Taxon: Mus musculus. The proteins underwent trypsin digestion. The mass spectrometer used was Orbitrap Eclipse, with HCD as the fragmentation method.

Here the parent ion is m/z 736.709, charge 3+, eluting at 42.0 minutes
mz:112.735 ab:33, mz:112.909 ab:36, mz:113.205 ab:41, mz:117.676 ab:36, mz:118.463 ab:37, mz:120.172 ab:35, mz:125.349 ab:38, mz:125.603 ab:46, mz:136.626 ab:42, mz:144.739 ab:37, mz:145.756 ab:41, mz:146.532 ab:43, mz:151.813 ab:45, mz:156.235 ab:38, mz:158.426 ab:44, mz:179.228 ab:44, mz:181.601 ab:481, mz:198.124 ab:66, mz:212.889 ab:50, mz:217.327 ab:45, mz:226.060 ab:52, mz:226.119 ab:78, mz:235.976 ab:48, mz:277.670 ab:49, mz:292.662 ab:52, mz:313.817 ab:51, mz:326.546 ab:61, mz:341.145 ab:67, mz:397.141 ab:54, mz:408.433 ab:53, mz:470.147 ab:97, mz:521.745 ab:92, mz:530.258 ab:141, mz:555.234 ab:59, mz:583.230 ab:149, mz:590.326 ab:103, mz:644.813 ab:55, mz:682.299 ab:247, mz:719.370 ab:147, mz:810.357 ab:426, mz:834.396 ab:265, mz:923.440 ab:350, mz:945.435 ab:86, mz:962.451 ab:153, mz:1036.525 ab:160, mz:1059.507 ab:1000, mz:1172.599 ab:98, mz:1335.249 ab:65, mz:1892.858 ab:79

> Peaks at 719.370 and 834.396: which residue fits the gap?
That is a gap of 115.026, so it matches aspartate (D) (residue mass 115.027).

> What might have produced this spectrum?
DC(cam)HGLVQILIPQDESAASVR (firm)

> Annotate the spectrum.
{"internal PQ-CO": 198.124, "internal PQ": 226.119, "internal PQD": 341.145, "b4": 470.147, "y10-NH3(2+)": 521.745, "y10(2+)": 530.258, "a5": 555.234, "b5": 583.230, "y6": 590.326, "b6": 682.299, "y7": 719.370, "b7": 810.357, "y8": 834.396, "b8": 923.440, "y9-NH3": 945.435, "y9": 962.451, "b9": 1036.525, "y10": 1059.507, "y11": 1172.599}